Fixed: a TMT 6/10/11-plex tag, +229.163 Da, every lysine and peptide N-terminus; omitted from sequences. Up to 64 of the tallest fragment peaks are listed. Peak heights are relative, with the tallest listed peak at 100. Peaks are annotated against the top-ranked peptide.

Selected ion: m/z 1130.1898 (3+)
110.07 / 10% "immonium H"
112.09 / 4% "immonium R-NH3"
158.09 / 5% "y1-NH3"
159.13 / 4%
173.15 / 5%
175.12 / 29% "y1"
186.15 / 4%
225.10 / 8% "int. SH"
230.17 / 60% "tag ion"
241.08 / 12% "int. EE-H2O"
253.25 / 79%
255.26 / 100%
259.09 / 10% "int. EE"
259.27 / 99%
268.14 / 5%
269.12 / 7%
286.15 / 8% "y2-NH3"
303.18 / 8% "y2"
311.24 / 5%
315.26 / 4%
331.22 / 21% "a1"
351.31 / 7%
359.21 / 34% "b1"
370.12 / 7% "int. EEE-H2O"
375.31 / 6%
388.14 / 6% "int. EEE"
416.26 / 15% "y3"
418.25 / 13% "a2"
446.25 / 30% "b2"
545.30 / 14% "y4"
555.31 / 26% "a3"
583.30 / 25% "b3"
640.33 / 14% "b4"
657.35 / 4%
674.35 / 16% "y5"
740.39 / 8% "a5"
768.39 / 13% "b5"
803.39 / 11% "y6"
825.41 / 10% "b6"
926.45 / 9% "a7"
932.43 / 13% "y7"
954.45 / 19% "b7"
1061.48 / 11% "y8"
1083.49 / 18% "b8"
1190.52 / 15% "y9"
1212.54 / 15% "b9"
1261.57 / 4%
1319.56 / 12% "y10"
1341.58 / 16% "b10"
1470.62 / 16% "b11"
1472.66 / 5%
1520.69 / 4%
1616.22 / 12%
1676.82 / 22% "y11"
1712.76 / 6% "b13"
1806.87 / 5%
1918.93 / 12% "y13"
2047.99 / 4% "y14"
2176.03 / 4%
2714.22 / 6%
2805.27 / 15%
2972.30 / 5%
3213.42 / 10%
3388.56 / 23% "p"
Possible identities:
  ESHGQGEEEEELEKEEEEEEEIQR, probability 99%
Modified residues: only the fixed ones; Monoisotopic mass: 3387.5480 Da; Error: -0.1 ppm; Backbone bonds with an ion: 22 of 23; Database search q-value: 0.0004; Precursor neutral mass: 3387.548 Da

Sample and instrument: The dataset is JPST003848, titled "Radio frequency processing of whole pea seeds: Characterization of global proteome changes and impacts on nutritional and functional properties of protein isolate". Sample origin: Lathyrus oleraceus subsp. oleraceus. enzyme=trypsin. Acquisition was done on Q Exactive.